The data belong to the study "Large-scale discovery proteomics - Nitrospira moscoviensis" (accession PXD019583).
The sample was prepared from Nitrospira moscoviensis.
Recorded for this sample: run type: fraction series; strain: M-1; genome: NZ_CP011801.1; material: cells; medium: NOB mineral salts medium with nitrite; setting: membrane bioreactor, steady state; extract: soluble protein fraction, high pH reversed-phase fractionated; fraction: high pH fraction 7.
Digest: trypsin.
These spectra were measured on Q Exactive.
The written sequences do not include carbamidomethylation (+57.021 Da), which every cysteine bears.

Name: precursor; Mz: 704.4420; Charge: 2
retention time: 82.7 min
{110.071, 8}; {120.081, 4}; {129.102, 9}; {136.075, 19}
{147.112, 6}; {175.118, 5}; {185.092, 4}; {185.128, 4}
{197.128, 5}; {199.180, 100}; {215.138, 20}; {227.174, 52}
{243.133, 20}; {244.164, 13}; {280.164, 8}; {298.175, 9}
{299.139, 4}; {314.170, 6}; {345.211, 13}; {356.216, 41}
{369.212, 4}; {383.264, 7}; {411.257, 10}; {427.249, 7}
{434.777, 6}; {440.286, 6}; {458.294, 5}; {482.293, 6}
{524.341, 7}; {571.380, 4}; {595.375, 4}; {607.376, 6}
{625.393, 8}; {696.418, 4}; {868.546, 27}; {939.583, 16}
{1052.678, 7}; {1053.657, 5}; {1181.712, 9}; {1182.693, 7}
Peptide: LIEIAPSLILTPK
Match confidence: 99%
Mods: none
Matched intensity: 82%
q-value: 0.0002
Source protein: Pyruvate carboxylase, subunit A (pycA, A0A0K2GAB2)
Residues: 262-274
Organism: Nitrospira moscoviensis
Precursor neutral mass: 1406.869 Da
Peak assignments:
m/z 147.112: y1
m/z 244.164: y2
m/z 345.211: y3
m/z 458.294: y4
m/z 571.380: y5
m/z 868.546: y8
m/z 434.777: y8(2+)
m/z 939.583: y9
m/z 1181.712: y11
m/z 227.174: b2
m/z 356.216: b3
m/z 129.102: y1-H2O
m/z 440.286: y4-H2O
m/z 199.180: a2
m/z 185.092: int. PS
m/z 185.128: int. IA
m/z 197.128: int. LT-H2O
m/z 215.138: int. LT
m/z 243.133: int. IE
m/z 280.164: int. PSL-H2O
m/z 298.175: int. PSL
m/z 314.170: int. EIA
m/z 369.212: int. IAPS
m/z 411.257: int. PSLI
m/z 524.341: int. PSLIL
m/z 625.393: int. PSLILT